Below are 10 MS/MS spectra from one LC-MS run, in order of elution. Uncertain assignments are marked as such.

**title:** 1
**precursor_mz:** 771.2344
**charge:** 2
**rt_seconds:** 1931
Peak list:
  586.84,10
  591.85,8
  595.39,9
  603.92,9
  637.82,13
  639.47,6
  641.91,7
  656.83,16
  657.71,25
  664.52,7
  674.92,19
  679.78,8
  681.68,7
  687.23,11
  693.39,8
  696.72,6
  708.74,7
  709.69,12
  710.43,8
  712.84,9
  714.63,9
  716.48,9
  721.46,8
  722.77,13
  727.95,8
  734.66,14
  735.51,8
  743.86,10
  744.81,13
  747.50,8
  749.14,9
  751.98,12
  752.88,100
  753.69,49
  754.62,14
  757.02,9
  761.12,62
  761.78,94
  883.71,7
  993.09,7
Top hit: unidentified

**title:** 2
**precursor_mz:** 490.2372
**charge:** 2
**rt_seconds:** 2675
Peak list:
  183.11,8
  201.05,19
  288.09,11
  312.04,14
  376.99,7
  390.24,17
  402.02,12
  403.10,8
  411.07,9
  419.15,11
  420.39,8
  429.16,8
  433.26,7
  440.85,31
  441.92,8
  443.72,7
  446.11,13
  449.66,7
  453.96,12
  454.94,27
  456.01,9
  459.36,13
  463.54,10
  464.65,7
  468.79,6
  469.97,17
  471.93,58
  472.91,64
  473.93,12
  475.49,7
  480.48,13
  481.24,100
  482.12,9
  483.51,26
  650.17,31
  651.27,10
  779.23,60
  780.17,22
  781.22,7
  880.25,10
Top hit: VTEC(cam)AMLR
How sure: 80%
Close rivals: other [20%]
Matched peaks: 288.09: y2+, 419.15: y3+, 650.17: y5+, 779.23: y6+, 390.24: y6++, 880.25: y7+, 440.85: y7++, 201.05: b2+, 402.02: y3-NH3+, 183.11: b2-H2O+, 312.04: b3-H2O+, 481.24: p-H2O++, 651.27: y5+ isotope, 780.17: y6+ isotope

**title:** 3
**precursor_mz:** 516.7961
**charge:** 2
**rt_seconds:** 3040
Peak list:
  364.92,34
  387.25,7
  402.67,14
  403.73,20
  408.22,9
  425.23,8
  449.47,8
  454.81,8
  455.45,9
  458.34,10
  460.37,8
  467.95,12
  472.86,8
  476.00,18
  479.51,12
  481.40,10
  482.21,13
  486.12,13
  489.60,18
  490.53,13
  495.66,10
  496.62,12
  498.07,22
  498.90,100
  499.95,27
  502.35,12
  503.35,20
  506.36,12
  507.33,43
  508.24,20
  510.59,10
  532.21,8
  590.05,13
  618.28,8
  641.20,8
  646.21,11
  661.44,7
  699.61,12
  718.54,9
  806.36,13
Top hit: IIC(cam)STAIVR
How sure: 80%
Close rivals: other [20%]
Matched peaks: 458.34: y4+, 806.36: y7+, 403.73: y7++, 460.37: y8++, 646.21: b6+ or y6+, 507.33: p-H2O++

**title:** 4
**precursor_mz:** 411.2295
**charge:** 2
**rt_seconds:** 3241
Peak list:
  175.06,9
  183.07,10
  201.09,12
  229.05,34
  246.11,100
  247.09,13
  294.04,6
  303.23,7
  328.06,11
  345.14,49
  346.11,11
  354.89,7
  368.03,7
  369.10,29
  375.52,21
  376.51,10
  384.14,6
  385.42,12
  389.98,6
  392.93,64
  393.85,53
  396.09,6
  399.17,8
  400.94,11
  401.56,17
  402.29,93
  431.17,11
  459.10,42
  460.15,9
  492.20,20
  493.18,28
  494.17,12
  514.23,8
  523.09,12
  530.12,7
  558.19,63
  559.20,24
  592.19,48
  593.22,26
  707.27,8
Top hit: unassigned

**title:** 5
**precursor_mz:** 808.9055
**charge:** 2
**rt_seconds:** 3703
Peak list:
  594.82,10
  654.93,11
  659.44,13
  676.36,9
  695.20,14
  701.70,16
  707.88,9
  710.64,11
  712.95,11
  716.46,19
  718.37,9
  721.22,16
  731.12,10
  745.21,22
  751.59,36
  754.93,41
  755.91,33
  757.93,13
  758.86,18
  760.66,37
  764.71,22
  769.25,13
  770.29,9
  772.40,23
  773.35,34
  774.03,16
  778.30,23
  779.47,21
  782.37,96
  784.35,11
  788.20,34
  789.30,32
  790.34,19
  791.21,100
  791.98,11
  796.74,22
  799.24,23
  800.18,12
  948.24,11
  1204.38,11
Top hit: VSLIC(cam)QANEADAVAR
How sure: 55%
Close rivals: other [45%]
Matched peaks: 1204.38: y11+, 659.44: y12++, 772.40: b7+

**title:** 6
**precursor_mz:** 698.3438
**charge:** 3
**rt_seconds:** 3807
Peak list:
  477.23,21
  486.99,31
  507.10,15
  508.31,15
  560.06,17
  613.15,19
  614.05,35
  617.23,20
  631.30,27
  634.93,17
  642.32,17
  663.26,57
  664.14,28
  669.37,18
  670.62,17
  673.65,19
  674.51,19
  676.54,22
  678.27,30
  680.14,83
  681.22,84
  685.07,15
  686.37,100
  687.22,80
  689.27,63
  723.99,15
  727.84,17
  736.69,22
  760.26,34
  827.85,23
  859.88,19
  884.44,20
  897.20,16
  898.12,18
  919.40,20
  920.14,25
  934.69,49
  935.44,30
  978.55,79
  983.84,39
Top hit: HSTEQLQQMLHEANASLR
How sure: 98%
Close rivals: -
Matched peaks: 631.30: y6+, 760.26: y7+, 884.44: y15++, 978.55: y17++, 859.88: b15++

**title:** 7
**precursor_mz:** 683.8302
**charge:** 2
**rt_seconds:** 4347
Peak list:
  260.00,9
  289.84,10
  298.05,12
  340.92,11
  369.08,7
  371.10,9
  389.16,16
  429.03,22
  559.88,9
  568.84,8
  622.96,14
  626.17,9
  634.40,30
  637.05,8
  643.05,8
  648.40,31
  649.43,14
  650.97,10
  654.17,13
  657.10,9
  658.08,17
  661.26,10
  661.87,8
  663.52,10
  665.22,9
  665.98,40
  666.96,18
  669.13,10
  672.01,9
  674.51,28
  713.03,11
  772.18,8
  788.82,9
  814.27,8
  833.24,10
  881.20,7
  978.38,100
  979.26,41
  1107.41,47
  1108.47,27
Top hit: VC(cam)EPSLEEYLK
How sure: 80%
Close rivals: other [20%]
Matched peaks: 881.20: y7+, 978.38: y8+, 1107.41: y9+, 634.40: y10++, 371.10: b3-H2O+, 260.00: b2+ or y2+, 979.26: y8+ isotope, 1108.47: y9+ isotope

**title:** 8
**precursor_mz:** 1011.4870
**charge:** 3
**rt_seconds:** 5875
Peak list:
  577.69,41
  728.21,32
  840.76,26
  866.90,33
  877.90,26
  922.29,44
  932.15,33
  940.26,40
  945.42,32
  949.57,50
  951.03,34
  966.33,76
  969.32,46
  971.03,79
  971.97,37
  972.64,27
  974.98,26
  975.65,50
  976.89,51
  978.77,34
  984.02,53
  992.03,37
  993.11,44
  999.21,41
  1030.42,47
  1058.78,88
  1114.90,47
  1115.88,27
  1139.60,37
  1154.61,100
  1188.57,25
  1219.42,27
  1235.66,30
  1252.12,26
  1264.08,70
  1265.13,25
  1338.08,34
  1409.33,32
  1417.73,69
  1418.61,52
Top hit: VVC(cam)FGQLLGMC(cam)DHITFPLGQAGYSAYK
How sure: 90%
Close rivals: -
Matched peaks: 1154.61: y11+, 1030.42: y18++, 1058.78: y19++, 1114.90: y20++, 1235.66: y22++, 1264.08: y23++, 1338.08: y24++, 1417.73: y25++, 978.77: y26+++, 866.90: b15++, 940.26: b16++, 972.64: y26-H2O+++

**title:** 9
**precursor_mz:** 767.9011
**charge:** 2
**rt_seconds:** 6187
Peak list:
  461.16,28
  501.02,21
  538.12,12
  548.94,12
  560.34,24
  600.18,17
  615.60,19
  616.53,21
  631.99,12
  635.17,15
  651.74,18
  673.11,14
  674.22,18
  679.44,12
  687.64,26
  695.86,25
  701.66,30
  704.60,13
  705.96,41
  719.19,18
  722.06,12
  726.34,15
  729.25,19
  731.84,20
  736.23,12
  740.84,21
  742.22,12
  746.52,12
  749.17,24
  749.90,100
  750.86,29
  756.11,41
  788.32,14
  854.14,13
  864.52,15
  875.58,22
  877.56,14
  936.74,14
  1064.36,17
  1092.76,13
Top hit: none found

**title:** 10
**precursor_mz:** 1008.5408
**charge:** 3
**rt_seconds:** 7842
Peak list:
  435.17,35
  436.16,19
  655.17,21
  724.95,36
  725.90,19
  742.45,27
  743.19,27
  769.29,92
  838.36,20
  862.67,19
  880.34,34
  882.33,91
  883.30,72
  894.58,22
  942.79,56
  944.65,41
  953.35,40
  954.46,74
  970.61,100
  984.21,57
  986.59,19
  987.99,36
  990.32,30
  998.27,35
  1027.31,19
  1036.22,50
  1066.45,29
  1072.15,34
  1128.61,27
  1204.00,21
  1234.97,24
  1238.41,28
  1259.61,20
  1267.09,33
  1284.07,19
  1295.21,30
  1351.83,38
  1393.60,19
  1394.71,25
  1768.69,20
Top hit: EAASLAGLNVLQLINDYTAIAINYGIFR
How sure: 90%
Close rivals: -
Matched peaks: 435.17: y3+, 655.17: y5+, 769.29: y6+, 882.33: y7+, 953.35: y8+, 1066.45: y9+, 1238.41: y11+, 1393.60: b14+, 1036.22: b20++, 1128.61: b22++, 1267.09: b24++, 1295.21: b25++, 1351.83: b26++, 970.61: b19-H2O++, 1204.00: y21-NH3++ or y21-H2O++

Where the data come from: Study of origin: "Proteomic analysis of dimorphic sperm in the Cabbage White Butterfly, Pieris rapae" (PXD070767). Sample origin: Pieris rapae rapae. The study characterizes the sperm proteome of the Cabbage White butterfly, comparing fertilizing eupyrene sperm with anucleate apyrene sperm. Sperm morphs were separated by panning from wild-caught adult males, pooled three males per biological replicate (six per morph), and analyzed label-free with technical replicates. Sperm from ejaculatory duct separated by panning in PBS with protease inhibitor, pelleted; tryptic peptides on 50 cm PepMap C18, 240 min gradient, Orbitrap Fusion Lumos DDA positive mode, CID MS2; label-free quantification in Proteome Discoverer 2.4. Sample conditions: health: wild-caught adult male. Enzyme: trypsin. Setup: Orbitrap Fusion Lumos, CID. MS2 resolution: low (0.5 m/z tolerance).